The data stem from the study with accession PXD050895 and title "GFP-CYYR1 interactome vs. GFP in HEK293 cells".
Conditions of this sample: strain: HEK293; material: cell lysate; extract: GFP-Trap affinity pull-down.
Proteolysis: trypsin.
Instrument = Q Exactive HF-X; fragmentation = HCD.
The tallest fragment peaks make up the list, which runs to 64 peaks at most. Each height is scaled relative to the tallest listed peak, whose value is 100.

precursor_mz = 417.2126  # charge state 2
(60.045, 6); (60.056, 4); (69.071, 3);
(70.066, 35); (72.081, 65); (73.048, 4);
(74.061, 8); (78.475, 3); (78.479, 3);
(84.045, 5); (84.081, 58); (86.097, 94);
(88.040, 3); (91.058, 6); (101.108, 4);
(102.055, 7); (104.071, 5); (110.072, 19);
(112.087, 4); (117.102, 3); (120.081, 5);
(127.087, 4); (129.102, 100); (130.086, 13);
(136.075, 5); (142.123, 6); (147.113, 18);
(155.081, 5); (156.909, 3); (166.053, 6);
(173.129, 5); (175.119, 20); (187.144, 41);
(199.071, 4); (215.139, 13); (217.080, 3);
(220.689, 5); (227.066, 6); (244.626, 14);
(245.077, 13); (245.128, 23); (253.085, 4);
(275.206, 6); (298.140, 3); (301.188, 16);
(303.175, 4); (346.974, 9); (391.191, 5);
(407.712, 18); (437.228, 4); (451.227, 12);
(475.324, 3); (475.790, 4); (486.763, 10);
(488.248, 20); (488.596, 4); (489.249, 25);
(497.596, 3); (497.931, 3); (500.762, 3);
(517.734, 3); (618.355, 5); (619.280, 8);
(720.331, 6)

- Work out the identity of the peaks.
  147.11 y1 +K
301.19 y3 +PG
619.28 y7
720.33 y8 +T
215.14 b2 +IT
129.10 y1-H2O
130.09 y1-NH3
187.14 a2
60.05 S immonium
70.07 P immonium
74.06 T immonium
84.08 K-NH3 immonium
86.10 L/I immonium
101.11 K immonium

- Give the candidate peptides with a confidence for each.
  ITGCASPGK [98%]